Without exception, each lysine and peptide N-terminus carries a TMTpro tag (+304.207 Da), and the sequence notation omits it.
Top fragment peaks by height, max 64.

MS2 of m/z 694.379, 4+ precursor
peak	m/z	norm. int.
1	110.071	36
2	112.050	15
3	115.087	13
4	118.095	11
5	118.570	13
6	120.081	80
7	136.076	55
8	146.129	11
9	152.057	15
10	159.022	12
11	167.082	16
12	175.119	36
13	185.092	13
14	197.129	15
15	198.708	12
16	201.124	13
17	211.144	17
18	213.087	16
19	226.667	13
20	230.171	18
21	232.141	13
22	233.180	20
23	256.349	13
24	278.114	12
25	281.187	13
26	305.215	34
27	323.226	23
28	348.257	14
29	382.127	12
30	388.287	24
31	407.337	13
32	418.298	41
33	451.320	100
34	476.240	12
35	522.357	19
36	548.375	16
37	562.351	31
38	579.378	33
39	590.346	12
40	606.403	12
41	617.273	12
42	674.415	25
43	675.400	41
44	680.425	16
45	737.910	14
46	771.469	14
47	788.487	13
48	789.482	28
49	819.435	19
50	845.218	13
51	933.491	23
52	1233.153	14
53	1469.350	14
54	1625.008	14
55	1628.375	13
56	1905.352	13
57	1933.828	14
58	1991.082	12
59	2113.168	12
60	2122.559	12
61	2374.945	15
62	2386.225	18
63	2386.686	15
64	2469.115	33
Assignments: y1 (451.32), y2 (579.38), y3 (680.43), b1 (418.30), b10²⁺ (737.91), b11²⁺ (819.44), b13²⁺ (933.49), y2-NH3 (562.35), imm Y (136.08), cleaved tag (305.22)
Peptide call: LEEEADRLITYLDQTTQK
Confidence: 0.90
Residues whose order the peaks leave open: E2-T10, L12-D13, Q14-T15

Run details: This sample is of Homo sapiens origin. Sample conditions: strain: LNCaP; material: nuclear lysate. Enzymatic digestion was performed using trypsin. MS instrument: Orbitrap Exploris 480 | fragmentation: HCD.